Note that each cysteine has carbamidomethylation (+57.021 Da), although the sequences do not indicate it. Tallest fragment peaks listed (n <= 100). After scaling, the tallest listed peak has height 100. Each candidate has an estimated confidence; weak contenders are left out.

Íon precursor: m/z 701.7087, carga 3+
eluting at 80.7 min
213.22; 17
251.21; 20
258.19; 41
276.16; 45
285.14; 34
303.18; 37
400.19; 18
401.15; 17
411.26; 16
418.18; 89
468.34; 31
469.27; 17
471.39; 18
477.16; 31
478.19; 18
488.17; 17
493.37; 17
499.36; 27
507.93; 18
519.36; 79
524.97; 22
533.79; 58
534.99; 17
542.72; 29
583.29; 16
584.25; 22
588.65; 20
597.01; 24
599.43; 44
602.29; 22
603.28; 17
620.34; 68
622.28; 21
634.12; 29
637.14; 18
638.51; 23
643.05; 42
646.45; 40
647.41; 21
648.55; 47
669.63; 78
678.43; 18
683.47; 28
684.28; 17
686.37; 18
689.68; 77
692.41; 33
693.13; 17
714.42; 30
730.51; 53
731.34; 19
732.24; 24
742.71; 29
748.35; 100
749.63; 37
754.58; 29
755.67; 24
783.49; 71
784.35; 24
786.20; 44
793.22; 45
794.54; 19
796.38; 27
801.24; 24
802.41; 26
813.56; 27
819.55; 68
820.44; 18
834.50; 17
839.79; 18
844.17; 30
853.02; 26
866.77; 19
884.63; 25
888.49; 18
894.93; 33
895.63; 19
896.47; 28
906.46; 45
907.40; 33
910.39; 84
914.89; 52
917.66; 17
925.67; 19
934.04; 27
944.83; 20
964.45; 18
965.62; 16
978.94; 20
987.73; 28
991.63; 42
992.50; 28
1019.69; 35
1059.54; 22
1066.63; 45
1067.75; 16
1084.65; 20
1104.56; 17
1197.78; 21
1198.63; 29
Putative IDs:
1) NPFELLVATVLSAQTTDQR, confident, 99%
Calculated monoisotopic mass: 2102.1008 Da; Error: +1.7 ppm; Matched intensity: 36%; Bonds covered: 12 of 18; From protein: Endonuclease III (nth, U1FBF9); Residues: 42-60; Observed mass: 2102.104 Da; Stretches of unproven order: N1-E4, A8-T9, Q18-R19
Labelled peaks: y2 +QR at 303.18 | y3 +D at 418.18 | y4 +T at 519.36 | y5 +T at 620.34 | y6 +Q at 748.35 | y7 +A at 819.55 | y8 +S at 906.46 | b4 at 488.17 | b6 +LL at 714.42 | b7 +V at 813.56 | b9^2 +AT at 493.37 | b10 +V at 1084.65 | b11 +L at 1197.78 | b11^2 at 599.43 | b12^2 +S at 643.05 | b13^2 +A at 678.43 | b14^2 +Q at 742.71 | b15^2 +T at 793.22 | y3-H2O at 400.19 | y5-H2O at 602.29 | y7-NH3 at 802.41 | b5-H2O at 583.29 | b5-NH3 at 584.25 | b10-H2O^2 at 533.79 | b13-H2O^2 at 669.63 | b16-H2O^2 at 834.50 | a6 or y13-H2O^2 at 686.37 | y7 M+1 at 820.44 | y8 M+1 at 907.40

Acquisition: The biological material was derived from Cutibacterium granulosum DSM 20700. Protein digestion was performed with trypsin. Spectra were recorded on Orbitrap Fusion Lumos using CID fragmentation. Fragment tolerance: 0.5 m/z.